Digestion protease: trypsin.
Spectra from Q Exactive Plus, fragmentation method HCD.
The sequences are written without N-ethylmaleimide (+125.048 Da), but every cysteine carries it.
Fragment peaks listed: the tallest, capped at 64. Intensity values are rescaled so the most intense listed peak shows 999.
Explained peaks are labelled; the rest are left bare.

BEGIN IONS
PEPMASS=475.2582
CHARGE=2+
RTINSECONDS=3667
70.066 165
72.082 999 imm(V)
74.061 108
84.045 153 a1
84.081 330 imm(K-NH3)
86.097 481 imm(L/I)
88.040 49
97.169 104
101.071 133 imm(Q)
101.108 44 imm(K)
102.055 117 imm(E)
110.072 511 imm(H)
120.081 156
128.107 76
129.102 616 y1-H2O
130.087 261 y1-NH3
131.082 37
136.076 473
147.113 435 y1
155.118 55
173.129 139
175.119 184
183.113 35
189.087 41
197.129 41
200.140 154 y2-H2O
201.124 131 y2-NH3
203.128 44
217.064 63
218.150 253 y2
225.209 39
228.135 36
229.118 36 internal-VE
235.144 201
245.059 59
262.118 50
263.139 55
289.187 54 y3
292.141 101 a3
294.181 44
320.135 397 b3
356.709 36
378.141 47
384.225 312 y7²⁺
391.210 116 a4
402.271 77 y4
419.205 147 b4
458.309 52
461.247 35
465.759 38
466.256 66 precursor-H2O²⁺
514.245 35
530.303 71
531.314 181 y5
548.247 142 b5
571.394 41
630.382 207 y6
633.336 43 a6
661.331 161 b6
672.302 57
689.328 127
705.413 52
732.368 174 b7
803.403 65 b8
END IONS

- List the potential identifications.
  #1 (-17.03)-QAHVELAAK - 0.99

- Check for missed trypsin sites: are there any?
  None.

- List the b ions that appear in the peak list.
  b3, b4, b5, b6, b7 and b8.

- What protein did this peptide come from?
  DNA polymerase delta catalytic subunit (PolD1, P54358), residues 884 to 892.